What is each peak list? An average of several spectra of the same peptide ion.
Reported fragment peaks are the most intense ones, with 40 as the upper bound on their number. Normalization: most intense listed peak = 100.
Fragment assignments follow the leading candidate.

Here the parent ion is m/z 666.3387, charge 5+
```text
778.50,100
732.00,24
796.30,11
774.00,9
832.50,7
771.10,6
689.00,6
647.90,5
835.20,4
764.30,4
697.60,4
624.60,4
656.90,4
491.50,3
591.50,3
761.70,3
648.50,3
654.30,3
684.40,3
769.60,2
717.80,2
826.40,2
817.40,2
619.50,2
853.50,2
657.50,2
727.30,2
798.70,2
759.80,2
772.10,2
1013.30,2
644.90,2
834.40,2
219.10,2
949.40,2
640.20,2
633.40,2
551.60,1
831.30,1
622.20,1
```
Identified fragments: [(619.50, "y5"), (853.50, "y7"), (491.50, "y8++"), (591.50, "y10++"), (647.90, "y11++"), (697.60, "y12++"), (771.10, "y13++"), (219.10, "b2"), (834.40, "b8"), (774.00, "b15++"), (817.40, "b8-NH3")]
Suggested sequence: FAGEGDEKPDGTVQDIQFVLAEKPHPVFTR
Estimated confidence: 90%
Modified residues: none; Backbone bonds with an ion: 10 of 29

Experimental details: Organism of origin: Schizosaccharomyces pombe. Fragmented using CID. Fragment m/z values are accurate only to about 0.5.